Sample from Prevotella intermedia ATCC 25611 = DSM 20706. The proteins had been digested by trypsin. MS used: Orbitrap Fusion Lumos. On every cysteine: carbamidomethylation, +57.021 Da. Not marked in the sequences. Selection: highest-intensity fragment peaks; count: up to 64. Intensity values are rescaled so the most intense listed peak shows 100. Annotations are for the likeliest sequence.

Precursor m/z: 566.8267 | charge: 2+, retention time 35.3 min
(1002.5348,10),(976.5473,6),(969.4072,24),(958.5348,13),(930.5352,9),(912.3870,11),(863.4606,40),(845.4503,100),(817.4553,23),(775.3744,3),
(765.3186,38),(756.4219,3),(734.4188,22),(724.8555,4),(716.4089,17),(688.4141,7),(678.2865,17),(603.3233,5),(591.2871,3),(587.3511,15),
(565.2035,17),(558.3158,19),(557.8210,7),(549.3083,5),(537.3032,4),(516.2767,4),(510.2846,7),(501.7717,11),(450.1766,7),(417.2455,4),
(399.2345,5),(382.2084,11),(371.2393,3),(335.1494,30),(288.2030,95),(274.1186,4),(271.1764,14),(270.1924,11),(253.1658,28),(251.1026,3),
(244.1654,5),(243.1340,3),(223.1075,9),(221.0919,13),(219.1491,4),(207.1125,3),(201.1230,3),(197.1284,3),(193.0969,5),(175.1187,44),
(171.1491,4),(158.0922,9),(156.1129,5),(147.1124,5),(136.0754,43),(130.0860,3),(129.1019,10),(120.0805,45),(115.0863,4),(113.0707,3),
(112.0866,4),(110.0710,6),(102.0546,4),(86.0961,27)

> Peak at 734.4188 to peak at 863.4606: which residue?
Gap: 129.0418 | Match: glutamate (E) | Residue mass: 129.0426

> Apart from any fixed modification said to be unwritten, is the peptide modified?
Negative.

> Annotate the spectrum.
y1 = 175.12, y2 = 288.20, y3 = 417.25, y5 = 587.35, y6 = 734.42, y7 = 863.46, y8++ = 510.28, b2 = 270.19, b3 = 399.23, b5 = 603.32, b6 = 716.41, b7 = 845.45, b8 = 958.53, y1-NH3 = 158.09, y2-NH3 = 271.18, y8-NH3 = 1002.53, y8-NH3++ = 501.77, b2-NH3 = 253.17, b3-NH3 = 382.21, a3 = 371.24, a6 = 688.41, a7 = 817.46, a8 = 930.54, parent-H2O++ = 557.82, parent-NH3++ = 558.32, int LE = 243.13, imm. L/I = 86.10, imm. E = 102.05, imm. R-NH3 = 112.09, imm. F = 120.08

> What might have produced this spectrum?
LREFGLELR
P(correct): 99%
Probably mixed in: YGFSLDDCR, 2+, precursor 566.74. Ions: b2 = 221.09, y2 = 335.15, y3 = 450.18, y4 = 565.20, y5 = 678.29, y6 = 765.32, y7 = 912.39, y8 = 969.41